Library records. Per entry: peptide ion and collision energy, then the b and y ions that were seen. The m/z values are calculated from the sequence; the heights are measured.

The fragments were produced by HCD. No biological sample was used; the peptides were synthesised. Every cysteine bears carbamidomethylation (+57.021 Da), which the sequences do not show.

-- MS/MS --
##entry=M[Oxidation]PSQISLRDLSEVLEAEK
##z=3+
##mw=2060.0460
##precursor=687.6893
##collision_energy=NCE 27
peak_mz | Abund | label
:--- | :--- | :---
147.11 | 23 | y1
245.10 | 23 | b2
332.13 | 9 | b3
347.19 | 13 | y3
460.19 | 8 | b4
476.24 | 8 | y4
687.34 | 100 | b12²⁺
701.38 | 9 | y12²⁺
736.87 | 9 | b13²⁺
744.90 | 79 | y13²⁺
801.44 | 43 | y14²⁺
817.43 | 11 | y7
857.94 | 9 | b15²⁺
865.47 | 19 | y15²⁺
893.46 | 11 | b16²⁺
904.46 | 19 | y8
908.99 | 75 | y16²⁺
957.51 | 53 | y17²⁺

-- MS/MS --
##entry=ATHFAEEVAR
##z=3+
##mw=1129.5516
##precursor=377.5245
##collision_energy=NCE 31
peak_mz | Abund | label
:--- | :--- | :---
173.09 | 3 | b2
175.12 | 39 | y1
237.64 | 3 | y4²⁺
246.16 | 86 | y2
310.15 | 54 | b3
329.15 | 3 | b6²⁺
345.22 | 68 | y3
411.21 | 2 | y7²⁺
457.22 | 42 | b4
474.27 | 100 | y4
479.74 | 9 | y8²⁺
528.26 | 38 | b5
530.26 | 4 | y9²⁺
603.31 | 21 | y5
657.30 | 30 | b6
674.35 | 14 | y6
786.34 | 6 | b7
821.42 | 23 | y7

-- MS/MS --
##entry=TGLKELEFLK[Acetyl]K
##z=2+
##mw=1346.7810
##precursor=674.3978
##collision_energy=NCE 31
peak_mz | Abund | label
:--- | :--- | :---
147.11 | 32 | y1
159.08 | 11 | b2
272.16 | 11 | b3
317.22 | 89 | y2
400.26 | 10 | b4
430.30 | 24 | y3
459.75 | 2 | b8²⁺
529.30 | 32 | b5
538.82 | 68 | y8²⁺
577.37 | 35 | y4
595.36 | 23 | y9²⁺
601.34 | 4 | b10²⁺
623.87 | 21 | y10²⁺
642.38 | 21 | b6
706.41 | 32 | y5
771.42 | 28 | b7
819.50 | 57 | y6
918.49 | 31 | b8
948.54 | 100 | y7
1031.58 | 45 | b9
1076.64 | 42 | y8
1189.72 | 4 | y9
1201.68 | 16 | b10